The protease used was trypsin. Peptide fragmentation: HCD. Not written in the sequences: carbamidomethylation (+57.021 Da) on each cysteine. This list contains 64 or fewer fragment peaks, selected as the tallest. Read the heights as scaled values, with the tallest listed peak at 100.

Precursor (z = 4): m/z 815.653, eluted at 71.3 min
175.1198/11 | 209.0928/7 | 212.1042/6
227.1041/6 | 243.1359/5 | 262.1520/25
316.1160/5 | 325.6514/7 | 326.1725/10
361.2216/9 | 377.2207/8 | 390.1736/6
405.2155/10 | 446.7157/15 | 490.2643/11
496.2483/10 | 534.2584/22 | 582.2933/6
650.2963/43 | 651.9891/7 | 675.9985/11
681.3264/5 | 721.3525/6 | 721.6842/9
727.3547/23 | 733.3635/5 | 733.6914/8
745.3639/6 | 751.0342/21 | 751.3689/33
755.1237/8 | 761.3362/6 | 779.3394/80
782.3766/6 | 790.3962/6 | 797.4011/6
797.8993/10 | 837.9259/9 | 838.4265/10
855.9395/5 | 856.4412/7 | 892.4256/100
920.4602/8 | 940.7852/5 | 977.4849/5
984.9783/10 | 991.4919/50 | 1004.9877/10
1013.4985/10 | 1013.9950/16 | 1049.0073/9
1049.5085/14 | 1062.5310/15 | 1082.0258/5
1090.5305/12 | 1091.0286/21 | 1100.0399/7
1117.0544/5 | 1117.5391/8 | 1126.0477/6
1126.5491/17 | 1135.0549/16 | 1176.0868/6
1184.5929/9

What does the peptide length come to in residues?
Residue count: 29.

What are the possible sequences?
#1 EPPVEFTKPLEDQTVEEGATAVLECEVSR | 0.99

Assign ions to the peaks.
y1 175.1198
b2-H2O 209.0928
b2 227.1041
internal LE 243.1359
y2 262.1520
internal EEG 316.1160
y5 2+ 325.6514
internal PVE 326.1725
y3 361.2216
internal FTK 377.2207
y6 2+ 390.1736
b4-H2O 405.2155
y7 2+ 446.7157
y4 490.2643
y8 2+ 496.2483
b5-H2O 534.2584
y10 2+ 582.2933
y5 650.2963
b6-H2O 681.3264
y6-H2O 761.3362
y6 779.3394
b7-H2O 782.3766
b14-H2O 2+ 797.4011
b14-H2O 2+ M+1 797.8993
b15 2+ 855.9395
b15 2+ M+1 856.4412
y7 892.4256
b16 2+ 920.4602
b17 2+ 984.9783
y8 991.4919
b18-NH3 2+ 1004.9877
b18 2+ 1013.4985
b18 2+ M+1 1013.9950
b19 2+ 1049.0073
b19 2+ M+1 1049.5085
y9 1062.5310
b20-H2O 2+ 1090.5305
b20-NH3 2+ 1091.0286
b21-H2O 2+ 1126.0477
b21-NH3 2+ 1126.5491
b21 2+ 1135.0549
b22 2+ 1184.5929